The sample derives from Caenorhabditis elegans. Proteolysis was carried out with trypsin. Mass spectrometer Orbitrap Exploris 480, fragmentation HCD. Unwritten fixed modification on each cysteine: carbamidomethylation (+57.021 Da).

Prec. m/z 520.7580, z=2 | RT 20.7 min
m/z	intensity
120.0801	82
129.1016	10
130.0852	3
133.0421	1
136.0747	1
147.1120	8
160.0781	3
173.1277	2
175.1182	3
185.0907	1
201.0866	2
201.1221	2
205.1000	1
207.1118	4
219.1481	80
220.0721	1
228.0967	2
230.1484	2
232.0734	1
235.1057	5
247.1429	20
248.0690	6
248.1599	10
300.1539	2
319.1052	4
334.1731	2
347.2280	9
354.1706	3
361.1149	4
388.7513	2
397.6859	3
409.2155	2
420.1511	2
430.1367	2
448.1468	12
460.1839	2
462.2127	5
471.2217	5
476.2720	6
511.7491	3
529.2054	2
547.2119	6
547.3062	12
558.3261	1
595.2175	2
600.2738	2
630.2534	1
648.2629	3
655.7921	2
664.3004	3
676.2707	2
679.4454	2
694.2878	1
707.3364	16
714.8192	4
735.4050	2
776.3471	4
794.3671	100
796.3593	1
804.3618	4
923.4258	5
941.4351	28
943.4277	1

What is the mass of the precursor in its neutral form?
First m/z − 1.00728, then × 2: 1039.501 Da.

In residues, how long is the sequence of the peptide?
Length: 9 residues.

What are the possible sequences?
#1 VFSCAEVTK	high

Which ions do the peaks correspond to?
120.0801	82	immonium F
129.1016	10	y1-H2O
130.0852	3	y1-NH3
133.0421	1	immonium C(cam)
136.0747	1	?
147.1120	8	y1
160.0781	3	?
173.1277	2	internal-VT-CO
175.1182	3	?
185.0907	1	?
201.0866	2	internal-AE
201.1221	2	internal-VT
205.1000	1	?
207.1118	4	internal-FS-CO
219.1481	80	a2
220.0721	1	internal-SC-CO
228.0967	2	?
230.1484	2	y2-H2O
232.0734	1	internal-CA
235.1057	5	internal-FS
247.1429	20	b2
248.0690	6	internal-SC
248.1599	10	y2
300.1539	2	internal-AEV
319.1052	4	internal-SCA
334.1731	2	b3
347.2280	9	y3
354.1706	3	y6++
361.1149	4	internal-CAE
388.7513	2	?
397.6859	3	y7++
409.2155	2	?
420.1511	2	?
430.1367	2	?
448.1468	12	internal-SCAE
460.1839	2	internal-CAEV
462.2127	5	y8-H2O++
471.2217	5	y8++
476.2720	6	y4
511.7491	3	p-H2O++
529.2054	2	?
547.2119	6	?
547.3062	12	y5
558.3261	1	?
595.2175	2	?
600.2738	2	?
630.2534	1	?
648.2629	3	?
655.7921	2	?
664.3004	3	?
676.2707	2	b6-H2O
679.4454	2	?
694.2878	1	b6
707.3364	16	y6
714.8192	4	?
735.4050	2	?
776.3471	4	?
794.3671	100	y7
796.3593	1	?
804.3618	4	?
923.4258	5	y8-H2O
941.4351	28	y8
943.4277	1	?

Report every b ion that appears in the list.
b2, b3 and b6.

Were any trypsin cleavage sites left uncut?
None were missed.